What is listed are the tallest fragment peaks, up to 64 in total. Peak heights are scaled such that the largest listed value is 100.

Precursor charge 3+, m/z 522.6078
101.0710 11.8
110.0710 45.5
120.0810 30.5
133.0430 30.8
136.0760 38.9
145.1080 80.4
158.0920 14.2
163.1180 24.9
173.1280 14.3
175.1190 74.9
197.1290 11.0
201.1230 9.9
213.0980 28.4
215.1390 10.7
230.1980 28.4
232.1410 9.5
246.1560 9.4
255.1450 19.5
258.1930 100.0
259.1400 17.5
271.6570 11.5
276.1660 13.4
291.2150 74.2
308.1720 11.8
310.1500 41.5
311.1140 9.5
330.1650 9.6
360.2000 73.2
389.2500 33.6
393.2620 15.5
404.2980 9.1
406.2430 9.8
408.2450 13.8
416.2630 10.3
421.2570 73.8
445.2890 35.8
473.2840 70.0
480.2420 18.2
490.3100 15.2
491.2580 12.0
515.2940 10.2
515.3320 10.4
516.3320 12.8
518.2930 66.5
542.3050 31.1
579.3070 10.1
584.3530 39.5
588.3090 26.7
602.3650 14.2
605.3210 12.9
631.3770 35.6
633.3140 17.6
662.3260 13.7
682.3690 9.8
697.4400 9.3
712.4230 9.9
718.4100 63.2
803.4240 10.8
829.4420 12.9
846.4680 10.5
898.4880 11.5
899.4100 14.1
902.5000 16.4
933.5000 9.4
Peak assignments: y1 (175.1190); y2 (276.1660); y3 (389.2500); y4 (518.2930); y5 (631.3770); y6 (718.4100); y7 (846.4680); y8 (933.5000); b1 (232.1410); b2 (360.2000); b3 (473.2840); b4 (633.3140); y1-17 (158.0920); y2-17 (259.1400); y7-17 (829.4420); a3 (445.2890); a4 (605.3210); internal SLE (330.1650); imm. Q (101.0710); imm. C(cam) (133.0430); tag ion (145.1080)
Rank 1: [iTRAQ4plex]-SQLC[Carbamidomethyl]SQSLEITR (very high, 99%)
Chemical formula: C61[13C]3H112N19[15N]O23S
Calculated mass: 1564.8001 Da
Protein match: General vesicular transport factor p115 (Uso1, Q9Z1Z0)
Protein positions: 799-810
Organism: Mus musculus
Measured neutral mass: 1564.802 Da

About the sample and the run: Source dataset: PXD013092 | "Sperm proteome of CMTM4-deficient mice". Sample species: Mus musculus. Sample conditions: material: sperm; itraq mix: Cmtm4 knockout and wild type. The digest was prepared with trypsin. Mass spectrometer used: Q Exactive.